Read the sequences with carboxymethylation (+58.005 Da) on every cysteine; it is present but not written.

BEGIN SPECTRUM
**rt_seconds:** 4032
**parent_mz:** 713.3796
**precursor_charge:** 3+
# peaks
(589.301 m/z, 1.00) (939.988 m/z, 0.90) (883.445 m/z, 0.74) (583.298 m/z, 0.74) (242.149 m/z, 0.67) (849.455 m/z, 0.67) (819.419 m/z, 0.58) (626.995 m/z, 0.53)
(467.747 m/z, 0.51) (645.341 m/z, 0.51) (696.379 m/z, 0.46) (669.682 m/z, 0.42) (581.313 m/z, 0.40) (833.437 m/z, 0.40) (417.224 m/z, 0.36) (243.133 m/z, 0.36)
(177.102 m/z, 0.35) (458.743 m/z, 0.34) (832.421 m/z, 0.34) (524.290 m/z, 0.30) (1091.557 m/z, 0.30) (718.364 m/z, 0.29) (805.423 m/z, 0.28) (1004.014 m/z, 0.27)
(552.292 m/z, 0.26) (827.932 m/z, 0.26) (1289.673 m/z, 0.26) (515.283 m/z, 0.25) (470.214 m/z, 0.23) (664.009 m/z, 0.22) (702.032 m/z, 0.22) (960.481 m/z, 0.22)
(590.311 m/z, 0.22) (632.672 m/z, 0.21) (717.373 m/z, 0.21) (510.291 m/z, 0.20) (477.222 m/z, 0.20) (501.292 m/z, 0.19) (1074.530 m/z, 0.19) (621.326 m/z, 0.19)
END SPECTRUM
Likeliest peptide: GFQHLLHTLNQPNHQLQL
Chance of being right: 0.99
Elemental formula: C96H148N30O26
Explained intensity: 70%
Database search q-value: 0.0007
Source protein: Alpha-1-antiproteinase (SERPINA1, P34955)
Residues: 117-134
Specificity: one end was not made by the enzyme
Residues the ladder does not order: G1-H4, P12-H14
Peak identities: 939.99 (b16++), 883.45 (b15++), 583.30 (b5+), 242.15 (y2-H2O+), 849.46 (y7+), 819.42 (b14++), 467.75 (b8++), 645.34 (b11++), 696.38 (b6+), 581.31 (b10++), 833.44 (b7+), 417.22 (b7++), 243.13 (y2-NH3+), 177.10 (a2+), 458.74 (b8-H2O++), 524.29 (b9++), 1091.56 (y9+), 718.36 (PNHQLQ internal), 1004.01 (b17++), 1289.67 (b11+), 515.28 (b9-H2O++), 470.21 (b4+), 960.48 (y8-NH3+), 477.22 (QPNH internal), 501.29 (HLLH internal), 1074.53 (y9-NH3+)

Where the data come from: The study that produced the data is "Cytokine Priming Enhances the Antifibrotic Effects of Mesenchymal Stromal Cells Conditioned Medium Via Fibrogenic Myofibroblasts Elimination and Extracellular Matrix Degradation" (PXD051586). Material from Homo sapiens was analysed. Conditions of this sample: strain: adipose-derived mesenchymal stromal cells; material: conditioned medium; treatment: none (resting); extract: proteins retained on 3 kDa filter. The peptides come from proteins digested with trypsin. Instrument for these spectra: Orbitrap Fusion.